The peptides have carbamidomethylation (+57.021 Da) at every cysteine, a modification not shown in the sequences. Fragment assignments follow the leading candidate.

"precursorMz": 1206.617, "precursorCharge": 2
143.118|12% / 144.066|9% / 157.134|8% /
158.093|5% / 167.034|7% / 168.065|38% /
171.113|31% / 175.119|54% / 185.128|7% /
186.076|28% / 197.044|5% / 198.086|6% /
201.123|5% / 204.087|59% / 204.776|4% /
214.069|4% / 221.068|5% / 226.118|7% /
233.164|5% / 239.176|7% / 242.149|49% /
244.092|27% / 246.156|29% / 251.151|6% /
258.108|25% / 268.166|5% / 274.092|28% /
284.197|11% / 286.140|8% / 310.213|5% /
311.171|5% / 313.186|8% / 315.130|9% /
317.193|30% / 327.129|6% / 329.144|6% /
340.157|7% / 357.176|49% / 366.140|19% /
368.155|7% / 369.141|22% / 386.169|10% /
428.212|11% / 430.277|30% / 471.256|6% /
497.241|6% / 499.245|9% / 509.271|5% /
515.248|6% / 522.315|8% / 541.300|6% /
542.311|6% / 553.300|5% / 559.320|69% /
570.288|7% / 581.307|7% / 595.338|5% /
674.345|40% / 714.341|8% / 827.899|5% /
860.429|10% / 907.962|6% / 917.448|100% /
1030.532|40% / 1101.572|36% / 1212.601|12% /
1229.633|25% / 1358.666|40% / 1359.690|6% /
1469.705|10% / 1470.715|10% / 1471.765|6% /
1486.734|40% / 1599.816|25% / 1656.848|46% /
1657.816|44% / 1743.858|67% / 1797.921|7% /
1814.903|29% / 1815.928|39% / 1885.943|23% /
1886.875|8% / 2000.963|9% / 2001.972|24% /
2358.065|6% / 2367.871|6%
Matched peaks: 175.119: y1 +R, 246.156: y2 +A, 317.193: y3 +A, 430.277: y4 +L, 559.320: y5 +E, 674.345: y6 +D, 860.429: y7 +W, 917.448: y8 +G, 1030.532: y9 +L, 1101.572: y10 +A, 1229.633: y11 +Q, 1358.666: y12 +E, 1486.734: y13 +Q, 1599.816: y14 +L, 1656.848: y15 +G, 1743.858: y16 +S, 1814.903: y17 +A, 907.962: y17++, 1885.943: y18 +A, 2000.963: y19 +D, 171.113: b2 +VA, 284.197: b3 +L, 158.093: y1-NH3, 1212.601: y11-NH3, 1469.705: y13-NH3, 509.271: b5-H2O, 143.118: a2, 157.134: internal AL-CO, 185.128: internal AL, 242.149: internal LQ, 244.092: internal QD, 258.108: internal QE, 313.186: internal ALQ, 315.130: internal QDA, 329.144: internal EQA, 357.176: internal LQD, 368.155: internal QEQ-H2O, 386.169: internal QEQ, 428.212: internal ALQD, 1470.715: y13-NH3 iso1
Possible identities:
#1 VALQDAASGLQEQALGWDELAAR: 99%
Modifications: none; Calculated mass: 2411.2081 Da; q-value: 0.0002; Protein: Multimerin-2 (MMRN2, Q9H8L6); Taxon: Homo sapiens; Observed mass: 2411.219 Da; Order not shown by the fragments: V1-A2

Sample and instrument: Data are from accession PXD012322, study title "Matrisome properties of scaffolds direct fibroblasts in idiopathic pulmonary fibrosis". The sample comes from Homo sapiens. Conditions of this sample: clinical group: healthy. The protease here was trypsin. Acquisition: HCD on Q Exactive.